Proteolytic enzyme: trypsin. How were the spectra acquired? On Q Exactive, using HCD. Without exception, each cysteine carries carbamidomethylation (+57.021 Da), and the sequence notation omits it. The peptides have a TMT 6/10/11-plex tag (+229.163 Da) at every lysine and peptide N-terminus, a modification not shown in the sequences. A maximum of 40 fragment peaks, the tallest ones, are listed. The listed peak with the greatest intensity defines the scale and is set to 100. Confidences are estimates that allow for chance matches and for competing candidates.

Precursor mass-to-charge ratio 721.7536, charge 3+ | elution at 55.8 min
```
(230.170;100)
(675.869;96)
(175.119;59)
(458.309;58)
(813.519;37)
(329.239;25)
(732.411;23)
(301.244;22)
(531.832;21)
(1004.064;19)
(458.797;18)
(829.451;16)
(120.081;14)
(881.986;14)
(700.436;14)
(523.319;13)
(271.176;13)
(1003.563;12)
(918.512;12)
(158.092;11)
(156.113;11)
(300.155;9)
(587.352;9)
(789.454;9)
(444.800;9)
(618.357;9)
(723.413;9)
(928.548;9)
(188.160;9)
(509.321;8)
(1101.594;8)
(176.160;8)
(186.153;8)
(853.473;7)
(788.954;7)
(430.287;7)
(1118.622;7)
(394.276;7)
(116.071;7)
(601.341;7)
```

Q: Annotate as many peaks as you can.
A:
ion	m/z
y1 +R	175.119
y4 +GLI	458.309
y5 +E	587.352
y6 +I	700.436
y7 +I	813.519
y8 +D	928.548
y9 +W[Trp->Kynurenin]	1118.622
b1 +V	329.239
b2 +T	430.287
b3++ +K	394.276
b4++ +E	458.797
b5++ +E	523.319
b6++ +W[Trp->Kynurenin]	618.357
b7++ +D	675.869
b8++ +I	732.411
b9++ +I	788.954
b10++ +E	853.473
b11++ +G	881.986
y1-NH3	158.092
y2-NH3	271.176
y9-NH3	1101.594
b8-H2O++	723.413
a1	301.244
internal-IEG	300.155
tag ion	230.170
b9++ M+1	789.454

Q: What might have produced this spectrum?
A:
#1 VTKEEW[Trp->Kynurenin]DIIEGLIR - 0.90

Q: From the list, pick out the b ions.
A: b1, b2, b3, b4, b5, b6, b7, b8, b9, b10 and b11.